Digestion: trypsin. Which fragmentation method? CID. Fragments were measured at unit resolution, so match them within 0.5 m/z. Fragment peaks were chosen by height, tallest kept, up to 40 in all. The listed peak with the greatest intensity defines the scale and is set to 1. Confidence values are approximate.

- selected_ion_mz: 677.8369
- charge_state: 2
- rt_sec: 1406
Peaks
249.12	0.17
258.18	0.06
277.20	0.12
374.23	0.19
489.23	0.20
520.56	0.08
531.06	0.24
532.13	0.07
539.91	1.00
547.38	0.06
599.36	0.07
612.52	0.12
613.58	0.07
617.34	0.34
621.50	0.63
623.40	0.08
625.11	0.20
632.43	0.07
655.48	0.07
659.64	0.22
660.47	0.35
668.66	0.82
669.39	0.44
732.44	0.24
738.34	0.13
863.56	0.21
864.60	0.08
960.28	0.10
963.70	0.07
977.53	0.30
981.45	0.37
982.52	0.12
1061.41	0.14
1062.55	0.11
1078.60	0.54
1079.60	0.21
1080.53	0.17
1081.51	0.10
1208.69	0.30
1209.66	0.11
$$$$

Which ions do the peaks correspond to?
{"y(3) +VQK": 374.23, "y(5) +KD": 617.34, "y(6) +D": 732.44, "y(7) +M": 863.56, "y(8) +N": 977.53, "y(9) +T": 1078.60, "y(9)^2+": 539.91, "y(10)^2+ +Y": 621.50, "b(2) +IY": 277.20, "b(5) +TNM": 623.40, "b(6) +D": 738.34, "b(8) +KD": 981.45, "b(10) +VQ": 1208.69, "y(2)-NH3": 258.18, "y(5)-H2O": 599.36, "y(10)-H2O^2+": 612.52, "a(2)": 249.12, "y(4) or y(8)^2+": 489.23, "prec-H2O^2+": 668.66, "y(7) isotope": 864.60, "b(8) isotope": 982.52, "y(9) isotope": 1079.60, "b(10) isotope": 1209.66}

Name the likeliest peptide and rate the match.
IYTNMDKDVQK (confidence 99%)

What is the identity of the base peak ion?
m/z 539.91 corresponds to y(9)^2+, i.e. the last 9 residues (TNMDKDVQK), charge 2+.

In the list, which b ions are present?
b2, b5, b6, b8 and b10.